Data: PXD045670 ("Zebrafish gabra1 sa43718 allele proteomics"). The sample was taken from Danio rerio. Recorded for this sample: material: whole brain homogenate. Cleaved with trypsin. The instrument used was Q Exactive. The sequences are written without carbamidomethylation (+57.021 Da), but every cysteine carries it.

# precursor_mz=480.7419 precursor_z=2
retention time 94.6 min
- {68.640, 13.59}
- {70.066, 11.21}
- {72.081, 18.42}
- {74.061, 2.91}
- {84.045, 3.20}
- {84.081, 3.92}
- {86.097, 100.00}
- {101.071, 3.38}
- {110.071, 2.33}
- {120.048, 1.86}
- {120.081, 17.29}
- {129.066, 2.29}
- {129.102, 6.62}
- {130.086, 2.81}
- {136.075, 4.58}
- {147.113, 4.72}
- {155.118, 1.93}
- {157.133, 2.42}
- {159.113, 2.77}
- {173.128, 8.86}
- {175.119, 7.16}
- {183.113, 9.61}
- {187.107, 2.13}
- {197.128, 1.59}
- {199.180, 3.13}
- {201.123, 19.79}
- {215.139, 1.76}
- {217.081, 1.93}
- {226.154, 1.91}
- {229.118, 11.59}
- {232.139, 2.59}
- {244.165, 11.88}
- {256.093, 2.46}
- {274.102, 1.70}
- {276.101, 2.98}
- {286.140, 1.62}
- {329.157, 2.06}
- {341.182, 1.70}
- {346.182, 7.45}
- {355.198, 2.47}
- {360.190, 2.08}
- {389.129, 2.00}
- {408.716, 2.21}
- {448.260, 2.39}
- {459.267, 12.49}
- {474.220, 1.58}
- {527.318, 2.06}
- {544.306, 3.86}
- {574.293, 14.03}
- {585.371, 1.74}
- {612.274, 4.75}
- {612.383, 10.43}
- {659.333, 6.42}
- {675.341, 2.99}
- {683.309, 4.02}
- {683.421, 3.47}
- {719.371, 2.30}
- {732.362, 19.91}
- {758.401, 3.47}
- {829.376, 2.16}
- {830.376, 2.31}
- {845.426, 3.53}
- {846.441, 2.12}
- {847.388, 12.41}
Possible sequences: {"LDGTDINGR": "50%", "LDGTDLNGR": "50%"}
These differ only by I and L, which have the same mass.
Observed mass: 959.469 Da
Fragment ions (top candidate): 86.10 imm L/I | 732.36 y7 | 201.12 a2 | 574.29 y5 | 459.27 y4 | 847.39 y8 | 229.12 b2 | 346.18 y3 | 175.12 y1 | 675.34 y6 | 74.06 imm T | 232.14 y2 | 256.09 int(DGT-18) | 830.38 y8-18 isotope | 829.38 y8-18 | 329.16 y3-17 | 389.13 int(DGTD) | 217.08 int(TD) | 274.10 int(DGT) | 286.14 b3